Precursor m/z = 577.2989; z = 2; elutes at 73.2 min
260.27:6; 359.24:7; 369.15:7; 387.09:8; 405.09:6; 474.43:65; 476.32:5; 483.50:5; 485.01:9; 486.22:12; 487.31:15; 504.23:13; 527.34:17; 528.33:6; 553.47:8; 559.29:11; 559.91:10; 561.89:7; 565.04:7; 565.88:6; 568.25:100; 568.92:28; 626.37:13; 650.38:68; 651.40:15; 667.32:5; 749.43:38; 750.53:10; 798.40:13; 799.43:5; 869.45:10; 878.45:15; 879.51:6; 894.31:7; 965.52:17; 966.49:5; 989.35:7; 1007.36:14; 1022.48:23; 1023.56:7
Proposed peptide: MGSEVYQVLK
Chance of being right: 0.99
PTMs: none
Calculated mass: 1152.5849 Da
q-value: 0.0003
Order taken from the database: none
Interpreted peaks:
260.27:6 y2; 359.24:7 y3; 369.15:7 none; 387.09:8 b4-H2O; 405.09:6 b4; 474.43:65 y8-H2O++; 476.32:5 none; 483.50:5 none; 485.01:9 none; 486.22:12 b5-H2O; 487.31:15 y4; 504.23:13 b5; 527.34:17 none; 528.33:6 none; 553.47:8 none; 559.29:11 none; 559.91:10 none; 561.89:7 none; 565.04:7 none; 565.88:6 none; 568.25:100 precursor-H2O++; 568.92:28 none; 626.37:13 none; 650.38:68 y5; 651.40:15 y5 isotope; 667.32:5 b6; 749.43:38 y6; 750.53:10 y6 isotope; 798.40:13 none; 799.43:5 none; 869.45:10 none; 878.45:15 y7; 879.51:6 y7 isotope; 894.31:7 b8; 965.52:17 y8; 966.49:5 y8 isotope; 989.35:7 b9-H2O; 1007.36:14 b9; 1022.48:23 y9; 1023.56:7 y9 isotope

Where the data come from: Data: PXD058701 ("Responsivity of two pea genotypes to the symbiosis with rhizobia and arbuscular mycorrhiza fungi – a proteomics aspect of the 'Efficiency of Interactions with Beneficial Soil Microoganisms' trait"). The biological material was derived from Lathyrus oleraceus. The study compares root proteome responses of a highly symbiotically responsive pea genotype (k-8274) and a low-responsive genotype (k-3358) grown in non-sterile soil. Plants were left uninoculated, given mineral nitrogen, inoculated with rhizobia, or co-inoculated with rhizobia and arbuscular mycorrhizal fungi, and roots were harvested after four weeks. This deposit holds only a subset of runs (control and rhizobia plus AMF). Sample details: strain: k-3358 (low responsive); material: root; treatment: non-inoculated control; time: 4 weeks growth; medium: non-sterile soil. The protease here was trypsin. Fragment spectra were generated by CID and measured on LTQ Orbitrap. MS2 resolution: low (0.5 m/z tolerance).